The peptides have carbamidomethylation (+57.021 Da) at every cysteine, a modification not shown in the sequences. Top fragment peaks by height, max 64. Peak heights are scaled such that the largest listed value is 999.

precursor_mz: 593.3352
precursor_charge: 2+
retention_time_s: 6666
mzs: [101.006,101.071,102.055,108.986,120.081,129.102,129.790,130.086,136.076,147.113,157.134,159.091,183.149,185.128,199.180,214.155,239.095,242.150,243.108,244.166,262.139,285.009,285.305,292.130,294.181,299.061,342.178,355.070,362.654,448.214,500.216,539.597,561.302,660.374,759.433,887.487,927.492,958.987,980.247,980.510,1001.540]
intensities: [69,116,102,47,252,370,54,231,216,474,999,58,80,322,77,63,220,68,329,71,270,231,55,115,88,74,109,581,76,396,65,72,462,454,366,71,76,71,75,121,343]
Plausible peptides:
1. ALNQVVLWDK	0.99
Modified residues: none
Elemental formula: C55H88N14O15
Calculated monoisotopic mass: 1184.6554 Da
Precursor error: +0.4 ppm
Intensity explained: 64%
Bond coverage: 8 of 9
Observed mass: 1184.656 Da
Order not fixed by the main ion series: A1-L2
Peak labels:
y1	147.113
y2	262.139
y3	448.214
y4	561.302
y5	660.374
y6	759.433
y7	887.487
y8	1001.540
b2	185.128
y1-18	129.102
y1-17	130.086
a2	157.134
internal NQ	243.108
internal NQV	342.178
imm(Q)	101.071
imm(W)	159.091

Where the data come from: This sample is of Homo sapiens origin. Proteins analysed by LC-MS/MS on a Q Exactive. Recorded for this sample: method: Q Exactive, LC-MS/MS. Precursor fragmentation: HCD.